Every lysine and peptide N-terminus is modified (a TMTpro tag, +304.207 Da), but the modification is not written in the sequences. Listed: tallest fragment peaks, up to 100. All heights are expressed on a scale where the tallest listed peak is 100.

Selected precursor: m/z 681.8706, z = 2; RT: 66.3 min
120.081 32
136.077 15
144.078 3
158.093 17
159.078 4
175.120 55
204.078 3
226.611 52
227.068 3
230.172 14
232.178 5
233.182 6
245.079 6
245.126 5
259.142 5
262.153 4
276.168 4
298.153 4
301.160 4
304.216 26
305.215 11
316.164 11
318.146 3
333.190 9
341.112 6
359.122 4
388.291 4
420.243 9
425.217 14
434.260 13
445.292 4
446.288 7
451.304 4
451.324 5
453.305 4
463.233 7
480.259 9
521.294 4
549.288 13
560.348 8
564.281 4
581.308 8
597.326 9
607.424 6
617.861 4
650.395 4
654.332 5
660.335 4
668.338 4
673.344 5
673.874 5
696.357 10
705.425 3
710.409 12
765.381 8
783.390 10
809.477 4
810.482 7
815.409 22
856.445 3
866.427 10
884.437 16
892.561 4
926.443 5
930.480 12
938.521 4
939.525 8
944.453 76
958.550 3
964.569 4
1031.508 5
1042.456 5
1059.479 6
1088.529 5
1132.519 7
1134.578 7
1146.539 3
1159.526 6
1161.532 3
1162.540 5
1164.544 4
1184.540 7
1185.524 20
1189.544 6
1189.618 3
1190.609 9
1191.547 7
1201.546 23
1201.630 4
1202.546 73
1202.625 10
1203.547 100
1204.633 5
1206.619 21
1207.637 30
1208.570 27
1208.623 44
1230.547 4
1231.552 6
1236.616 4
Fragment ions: 175.120 -> y1 +R | 262.153 -> y2 +S | 425.217 -> y3 +Y | 434.260 -> b1 +E | 597.326 -> b2 +Y | 710.409 -> b3 +I | 809.477 -> b4 +V | 938.521 -> b5 +E | 158.093 -> y1-NH3 | 245.126 -> y2-NH3 | 136.077 -> imm(Y) | 305.215 -> intact tag
Plausible peptides:
1. EYIVEYSR 90%
Explained intensity: 14%
From protein: Sortilin-related receptor (Sorl1, O88307)
Observed mass: 1361.727 Da
Order taken from the database: none
Probably mixed in: DEFSTFGTR, charge 2, m/z 682.35; its peaks: 276.168 -> y2 | 333.190 -> y3 | 480.259 -> y4 | 549.288 -> b2 | 581.308 -> y5 | 668.338 -> y6 | 696.357 -> b3 | 783.390 -> b4 | 815.409 -> y7 | 884.437 -> b5 | 944.453 -> y8 | 1031.508 -> b6 | 1088.529 -> b7

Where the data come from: Species: Mus musculus. Experimental condition: run type: fraction series; material: neocortex; fraction: basic pH fraction 54. Digestion was done with trypsin. Fragment spectra were generated by HCD and measured on Orbitrap Exploris 480.